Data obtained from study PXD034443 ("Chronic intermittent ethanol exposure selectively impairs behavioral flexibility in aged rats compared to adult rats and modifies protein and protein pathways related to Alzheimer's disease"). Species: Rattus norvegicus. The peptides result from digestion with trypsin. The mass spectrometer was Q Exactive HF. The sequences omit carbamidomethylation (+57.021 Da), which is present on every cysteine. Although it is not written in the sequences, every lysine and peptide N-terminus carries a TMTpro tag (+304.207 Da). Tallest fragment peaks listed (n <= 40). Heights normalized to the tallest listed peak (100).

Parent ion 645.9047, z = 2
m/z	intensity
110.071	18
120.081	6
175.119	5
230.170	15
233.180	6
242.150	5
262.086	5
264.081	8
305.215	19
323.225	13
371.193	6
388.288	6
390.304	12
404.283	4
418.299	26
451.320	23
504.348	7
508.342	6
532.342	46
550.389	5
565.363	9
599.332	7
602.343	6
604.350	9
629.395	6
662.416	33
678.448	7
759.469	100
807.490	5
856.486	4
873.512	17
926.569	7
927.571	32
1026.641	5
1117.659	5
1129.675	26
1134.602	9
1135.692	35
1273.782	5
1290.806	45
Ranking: {"LNPPGGK": 0.99}
Elemental formula: C46[13C]14H101N11[15N]4O15
Explained intensity: 57%
Bonds covered: 6 of 6
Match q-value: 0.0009
Peaks accounted for:
y5+: 759.469
b2+: 532.342
parent+: 1290.806
y4+: 662.416
b1+: 418.299
y1+: 451.320
cleaved tag: 305.215
y6+: 873.512
a1+: 390.304
y3+: 565.363
a2+: 504.348
b3+: 629.395
y2+: 508.342
y6-NH3+: 856.486